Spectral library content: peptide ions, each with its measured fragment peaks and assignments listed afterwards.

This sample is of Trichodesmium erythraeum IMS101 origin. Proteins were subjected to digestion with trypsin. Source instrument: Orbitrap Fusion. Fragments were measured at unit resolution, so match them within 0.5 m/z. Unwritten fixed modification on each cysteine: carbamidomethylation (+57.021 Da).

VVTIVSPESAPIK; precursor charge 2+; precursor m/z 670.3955
129.12 16
130.15 14
136.07 69
143.09 13
169.11 15
171.09 33 a2
175.05 20
185.06 23
187.16 21
197.13 19
198.78 15
199.09 34 b2
215.05 17
225.04 13
225.98 18
232.05 17
242.11 14 y2-H2O
282.09 44 b3-H2O
284.05 13
285.21 16
300.11 33 b3
341.07 17
355.03 26
357.14 71 y3
358.72 21
359.04 16
360.93 21
367.25 25
395.16 16 b4-H2O
396.09 18
397.15 14
424.22 20
452.98 13
472.14 17
506.64 16
507.17 13
525.28 16
526.06 17
537.48 18
554.94 16
562.16 21
571.21 15
573.25 14
577.25 13
584.12 15
585.31 17
587.21 16
587.63 14
612.34 15
645.17 19
664.90 15
720.21 15
741.31 49 y7
742.38 19 y7 13C
766.91 16
824.28 19
828.32 100 y8
829.24 21 y8 13C
842.23 15
923.28 21
927.37 44 y9
928.50 23 y9 13C
1040.37 13 y10
1141.46 18 y11
Confidence in the match: 0.99

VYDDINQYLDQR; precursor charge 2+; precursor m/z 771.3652
128.94 8
135.99 58 imm(Y)
159.13 7
175.08 13 y1
183.08 8
201.04 8
211.18 8
235.04 69 a2
263.02 22 b2
285.19 8 y2-H2O
286.11 9 y2-NH3
288.25 9
303.19 100 y2
304.15 8
344.09 9
378.06 13 b3
388.96 9
394.06 31
395.18 7
418.11 14 y3
461.17 7
479.20 11
493.15 13 b4
512.14 8
531.22 18 y4
562.27 7
573.26 10
574.18 10
602.19 8
647.83 8
680.65 7
684.46 7
685.29 8
694.26 30 y5
695.29 8 y5 13C
698.31 15
703.25 7 b6-NH3
706.28 9
708.42 7
711.42 7
714.18 14
714.71 17
733.38 9
733.87 11
793.32 8
803.35 10
804.25 11 y6-H2O
805.27 13 y6-NH3
822.31 25 y6
919.38 9 y7-NH3
936.32 58 y7
937.36 23 y7 13C
1047.35 9
1049.38 26 y8
1050.44 9 y8 13C
1067.32 9
1068.29 7
1164.44 21 y9
1165.42 13 y9 13C
1224.49 8
1262.40 8 y10-NH3
1279.46 48 y10
1280.49 19 y10 13C
1331.46 8
Confidence in the match: 0.99

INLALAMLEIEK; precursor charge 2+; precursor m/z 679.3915
128.95 16
146.96 11 y1
175.00 16
183.08 24
200.08 24 a2
203.03 11
211.07 16 b2-NH3
227.00 12
228.05 100 b2
229.04 17
240.03 11
258.11 11 y2-H2O
271.12 11
276.11 16 y2
281.03 10
296.16 12
299.08 18
316.12 15
326.03 10
341.11 46 b3
367.16 13
374.10 15
387.11 11
389.18 20 y3
391.11 12
395.10 14 b4-NH3
412.17 10 b4
420.14 13
427.05 10
445.04 26
459.22 13
485.19 10
500.22 14 y4-H2O or y9-H2O++
518.23 28 y4
527.27 10
530.13 11
533.19 10
534.16 9
535.23 9
558.22 27
571.29 12
572.25 14
615.23 10
617.20 9
629.26 16
631.26 23 y5
669.31 11
684.35 19
685.35 19
686.41 12
696.27 11
762.33 22 y6
763.34 18
788.29 13
797.37 11
798.48 22
799.42 12
833.37 65 y7
834.40 12 y7 13C
946.43 37 y8
947.46 13 y8 13C
1017.49 30 y9
1018.44 12 y9 13C
1130.48 19 y10
Confidence in the match: 0.99

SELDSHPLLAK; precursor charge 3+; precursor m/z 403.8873
126.55 50
129.13 38 y1-H2O
130.15 39
144.04 13
147.10 40 y1
153.03 7
153.98 36
171.05 41
172.05 10
178.13 8
179.08 8
183.12 32
189.06 99 a2
190.12 12
197.11 32
199.08 8 b2-H2O
200.14 10 y2-H2O
201.10 13 y2-NH3
208.03 7
211.10 38
212.18 10
215.12 12
217.05 36 b2
218.14 37 y2
225.07 31
229.11 15
235.13 8
304.09 8
305.11 9
312.09 8 b3-H2O
322.10 18
324.18 37
325.18 10
330.14 8 b3
331.19 36 y3
332.16 12
339.64 10
340.09 30 y6++
395.24 21
407.18 14
425.16 19
426.15 7
435.17 17
441.18 7 y8++
444.25 13 y4
453.13 16
472.30 8
522.20 9
523.24 8
532.22 8 b5 or b10++
536.19 8
541.31 100 y5
542.27 46 y5 13C
550.16 25
551.11 9
564.23 7
635.32 9
636.25 8
661.33 8 y6-NH3
663.28 20
664.27 14
776.34 7
880.40 9 y8
881.41 9
Confidence in the match: 0.99

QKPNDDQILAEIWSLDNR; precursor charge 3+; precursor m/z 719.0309
129.13 9 b2++
130.10 9
157.06 8
159.00 13 imm(W)
175.04 12 y1
201.03 10
214.14 9
215.04 10
233.09 10
239.07 9 b2-H2O
242.09 10
272.07 16 y2-NH3
279.03 17
289.13 48 y2
404.06 8 y3
442.06 16
517.15 16 y4
545.21 16
553.09 8 b10-H2O++
570.13 28
571.16 11
587.25 8
594.82 10
604.20 55 y5
605.22 15 y5 13C
613.24 8
616.18 29
617.29 8
680.25 11 b6-H2O
683.21 13 b12++
698.20 10 b6
710.32 8
715.32 33
716.24 12
773.25 10 y6-NH3
790.27 100 y6
791.31 49 y6 13C
792.17 9
809.23 16 b7-NH3
811.27 13
826.30 24 b7
829.30 8
830.32 34
831.35 20
894.17 8
900.37 10
903.36 28 y7
904.34 15 y7 13C
921.34 8 b8-H2O
922.32 17 b8-NH3
939.37 19 b8
943.39 20
944.39 8
1014.43 26 y8-H2O or y17++
1015.44 15
1032.36 26 y8
1033.43 17 y8 13C
1034.41 9
1042.39 13
1103.42 32 y9
1104.48 19 y9 13C
1123.34 9 b10
1216.52 16 y10
1217.46 11 y10 13C
Confidence in the match: 0.99